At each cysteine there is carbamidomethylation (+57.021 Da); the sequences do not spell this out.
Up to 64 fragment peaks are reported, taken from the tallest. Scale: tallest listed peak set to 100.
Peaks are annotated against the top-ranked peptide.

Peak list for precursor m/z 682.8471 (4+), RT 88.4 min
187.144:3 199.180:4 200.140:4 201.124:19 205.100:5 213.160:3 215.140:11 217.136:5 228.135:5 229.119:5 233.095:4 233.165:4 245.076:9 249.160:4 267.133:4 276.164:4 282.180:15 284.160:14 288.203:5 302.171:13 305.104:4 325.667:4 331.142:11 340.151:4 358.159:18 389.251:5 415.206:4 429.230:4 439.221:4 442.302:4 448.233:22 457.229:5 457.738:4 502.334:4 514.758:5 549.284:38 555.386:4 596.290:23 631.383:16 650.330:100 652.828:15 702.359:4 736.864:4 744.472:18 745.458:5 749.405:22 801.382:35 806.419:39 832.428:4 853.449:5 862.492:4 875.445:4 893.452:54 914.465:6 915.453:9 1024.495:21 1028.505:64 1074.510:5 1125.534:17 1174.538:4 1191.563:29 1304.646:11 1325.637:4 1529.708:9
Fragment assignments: 650.330 [y5], 1028.505 [b10], 893.452 [y8], 806.419 [y7], 549.284 [y4], 801.382 [b8], 1191.563 [b11], 448.233 [y3], 749.405 [y6], 1024.495 [y9], 201.124 [internal SL], 1125.534 [y10], 282.180 [b3], 284.160 [internal SLT-H2O], 302.171 [internal SLT], 1304.646 [b12], 215.140 [internal LT], 914.465 [b9], 228.135 [internal LN], 205.100 [internal TM-CO], 229.119 [internal DL], 288.203 [y2], 1325.637 [y12], 233.095 [internal TM], 1174.538 [b11-NH3], 875.445 [y8-H2O], 200.140 [internal LN-CO], 325.667 [y5(2+)], 187.144 [internal LT-CO], 213.160 [internal LV]
Best hit: IPAPSYGDLNYLVSLTMSGVTTCLR
Probability correct: 0.99
Modified residues: only the fixed ones
Formula: C120H194N30O38S2
Share of listed intensity explained: 72%
Bond coverage: 16 of 24
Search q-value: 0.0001
Protein's organism: Psylliodes chrysocephalus
Precursor neutral mass: 2727.359 Da
Residues whose order the peaks leave open: I1-A3, P4-D8, S14-L15, L24-R25

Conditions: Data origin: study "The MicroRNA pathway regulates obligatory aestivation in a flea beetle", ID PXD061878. Biological source: Psylliodes chrysocephalus. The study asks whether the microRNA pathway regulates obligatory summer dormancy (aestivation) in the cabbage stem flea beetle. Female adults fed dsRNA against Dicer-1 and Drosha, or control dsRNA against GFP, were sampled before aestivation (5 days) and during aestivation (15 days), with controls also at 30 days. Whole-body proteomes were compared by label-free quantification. Experimental condition: material: whole body, adult females (pool of 4). Digestion of the proteins employed trypsin. Fragment spectra were generated by HCD and measured on Q Exactive.